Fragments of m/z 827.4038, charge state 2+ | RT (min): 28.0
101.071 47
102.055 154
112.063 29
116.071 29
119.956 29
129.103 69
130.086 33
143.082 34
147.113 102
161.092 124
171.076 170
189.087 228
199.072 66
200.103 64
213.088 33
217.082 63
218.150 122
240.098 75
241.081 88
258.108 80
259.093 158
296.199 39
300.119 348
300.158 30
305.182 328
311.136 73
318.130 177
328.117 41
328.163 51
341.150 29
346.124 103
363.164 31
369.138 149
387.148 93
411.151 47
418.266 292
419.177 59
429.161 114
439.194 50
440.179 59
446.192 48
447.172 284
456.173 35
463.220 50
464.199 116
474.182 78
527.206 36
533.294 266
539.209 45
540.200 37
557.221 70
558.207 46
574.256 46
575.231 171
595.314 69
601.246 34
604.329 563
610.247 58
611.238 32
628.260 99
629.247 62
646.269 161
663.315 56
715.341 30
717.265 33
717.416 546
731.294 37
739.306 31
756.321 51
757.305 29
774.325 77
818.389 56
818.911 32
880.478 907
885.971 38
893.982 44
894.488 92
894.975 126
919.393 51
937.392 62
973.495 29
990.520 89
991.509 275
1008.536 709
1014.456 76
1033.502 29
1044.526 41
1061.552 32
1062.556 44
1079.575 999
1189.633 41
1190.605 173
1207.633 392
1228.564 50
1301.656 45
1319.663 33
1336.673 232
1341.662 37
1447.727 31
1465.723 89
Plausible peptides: {"TSEEQAQYLADLSAK": "99%"}
Modifications: none
Precursor error: +2.2 ppm
Explained intensity: 84%
Backbone bonds with an ion: 13 of 14
Stretches of unproven order: T1-S2
Interpreted peaks:
101.071,immonium Q
102.055,immonium E
129.103,y1-H2O
130.086,y1-NH3
147.113,y1
161.092,a2
171.076,b2-H2O
189.087,b2
199.072,internal SE-H2O
200.103,internal QA
217.082,internal SE
218.150,y2
240.098,internal EQ-H2O
241.081,internal EE-H2O
258.108,internal EQ
259.093,internal EE
300.119,b3-H2O
300.158,internal LAD
305.182,y3
318.130,b3
328.163,internal QAQ
346.124,internal SEE
363.164,internal AQY
369.138,internal EEQ-H2O
387.148,internal EEQ
418.266,y4
419.177,a4
429.161,b4-H2O
447.172,b4
463.220,internal YLAD
474.182,internal SEEQ
533.294,y5
557.221,b5-H2O
558.207,b5-NH3
575.231,b5
595.314,y11-H2O^2
604.329,y6
628.260,b6-H2O
629.247,b6-NH3
646.269,b6
717.416,y7
756.321,b7-H2O
757.305,b7-NH3
774.325,b7
818.389,p-H2O^2
880.478,y8
937.392,b8
990.520,y9-H2O
991.509,y9-NH3
1008.536,y9
1062.556,y10-NH3
1079.575,y10
1189.633,y11-H2O
1190.605,y11-NH3
1207.633,y11
1336.673,y12
1465.723,y13

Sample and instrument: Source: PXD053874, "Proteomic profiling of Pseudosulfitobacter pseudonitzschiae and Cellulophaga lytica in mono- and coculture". Species listed for the study: Cellulophaga lytica and Pseudosulfitobacter pseudonitzschiae. Conditions of this sample: material: cells from agar colonies; medium: RMAR agar (1.2% agar). The digest was prepared with trypsin. Instrument: Orbitrap Exploris 480 (fragmentation by HCD).